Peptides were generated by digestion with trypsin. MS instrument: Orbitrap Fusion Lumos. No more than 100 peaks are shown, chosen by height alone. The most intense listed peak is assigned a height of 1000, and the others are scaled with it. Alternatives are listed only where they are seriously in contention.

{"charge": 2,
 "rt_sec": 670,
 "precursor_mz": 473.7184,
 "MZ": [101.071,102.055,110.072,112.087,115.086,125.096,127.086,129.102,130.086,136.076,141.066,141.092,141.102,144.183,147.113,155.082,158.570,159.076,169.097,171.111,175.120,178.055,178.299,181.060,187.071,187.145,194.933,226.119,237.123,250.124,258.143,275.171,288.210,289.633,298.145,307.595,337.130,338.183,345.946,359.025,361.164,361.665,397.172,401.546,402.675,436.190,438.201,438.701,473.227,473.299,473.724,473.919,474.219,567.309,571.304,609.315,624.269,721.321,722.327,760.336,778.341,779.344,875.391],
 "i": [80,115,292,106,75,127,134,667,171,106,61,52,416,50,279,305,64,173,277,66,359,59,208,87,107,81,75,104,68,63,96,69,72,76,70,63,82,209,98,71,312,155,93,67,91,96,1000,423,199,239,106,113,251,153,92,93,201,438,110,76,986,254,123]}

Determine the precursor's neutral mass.
945.422 Da, i.e. (m/z − 1.00728) × 2.

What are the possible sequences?
APGPSTC[Carbamidomethyl]Q[Deamidated]K
Certainty: strong

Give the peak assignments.
PG-CO internal = 127.086; y1-H2O = 129.102; y1-NH3 = 130.086; a2 = 141.102; y1 = 147.113; PG internal = 155.082; b2 = 169.097; b3 = 226.119; y2-H2O = 258.143; y6++ = 361.164; y6++ iso1 = 361.665; y3 = 436.190; y8++ = 438.201; y8++ iso1 = 438.701; y5 = 624.269; y6 = 721.321; y6 iso1 = 722.327; y7-H2O = 760.336; y7 = 778.341; y7 iso1 = 779.344; y8 = 875.391

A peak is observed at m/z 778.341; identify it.
m/z 778.341 is y7: the last 7 residues (GPSTCQK), charge 1+.

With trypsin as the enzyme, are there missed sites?
No missed sites.